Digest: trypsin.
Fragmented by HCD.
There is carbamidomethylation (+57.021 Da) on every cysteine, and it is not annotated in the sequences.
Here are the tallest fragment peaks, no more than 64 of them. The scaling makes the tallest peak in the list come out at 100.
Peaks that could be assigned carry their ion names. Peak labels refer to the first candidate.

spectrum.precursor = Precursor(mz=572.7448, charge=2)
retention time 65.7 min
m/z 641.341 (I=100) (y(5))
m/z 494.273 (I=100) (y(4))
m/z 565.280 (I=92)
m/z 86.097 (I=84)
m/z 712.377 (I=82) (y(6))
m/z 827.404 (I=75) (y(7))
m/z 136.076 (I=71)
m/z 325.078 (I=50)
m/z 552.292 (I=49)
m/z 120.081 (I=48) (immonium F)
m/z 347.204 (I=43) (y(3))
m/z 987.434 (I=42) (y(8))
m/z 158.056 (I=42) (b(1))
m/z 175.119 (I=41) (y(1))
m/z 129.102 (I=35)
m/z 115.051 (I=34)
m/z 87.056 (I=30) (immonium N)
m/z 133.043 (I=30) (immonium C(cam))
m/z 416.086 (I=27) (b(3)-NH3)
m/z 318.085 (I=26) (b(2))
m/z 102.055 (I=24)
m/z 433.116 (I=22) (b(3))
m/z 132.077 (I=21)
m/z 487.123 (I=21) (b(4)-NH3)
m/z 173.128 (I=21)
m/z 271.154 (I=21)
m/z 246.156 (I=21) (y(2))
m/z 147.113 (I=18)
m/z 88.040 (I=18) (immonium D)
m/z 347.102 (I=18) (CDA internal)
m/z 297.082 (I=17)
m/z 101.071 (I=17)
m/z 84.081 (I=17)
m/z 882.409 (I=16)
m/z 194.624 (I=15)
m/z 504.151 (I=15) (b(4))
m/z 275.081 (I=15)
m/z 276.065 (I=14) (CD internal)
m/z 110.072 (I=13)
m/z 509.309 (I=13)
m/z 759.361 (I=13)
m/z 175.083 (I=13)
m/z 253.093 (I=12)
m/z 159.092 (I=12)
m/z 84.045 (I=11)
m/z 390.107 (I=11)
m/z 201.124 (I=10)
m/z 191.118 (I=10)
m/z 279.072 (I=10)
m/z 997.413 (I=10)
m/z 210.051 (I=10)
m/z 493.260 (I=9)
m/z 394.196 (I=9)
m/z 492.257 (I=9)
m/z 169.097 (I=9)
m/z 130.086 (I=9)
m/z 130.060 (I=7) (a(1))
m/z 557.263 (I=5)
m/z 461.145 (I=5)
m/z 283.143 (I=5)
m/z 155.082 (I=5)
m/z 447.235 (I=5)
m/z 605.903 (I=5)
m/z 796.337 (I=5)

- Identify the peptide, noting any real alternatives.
  [Carbamyl]-NCDAFFTAR, probability 0.99

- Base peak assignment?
  That peak, m/z 641.341, is y(5): the last 5 residues (FFTAR), charge 1+.

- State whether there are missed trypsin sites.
  It has none.

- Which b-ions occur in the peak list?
  b1, b2, b3 and b4.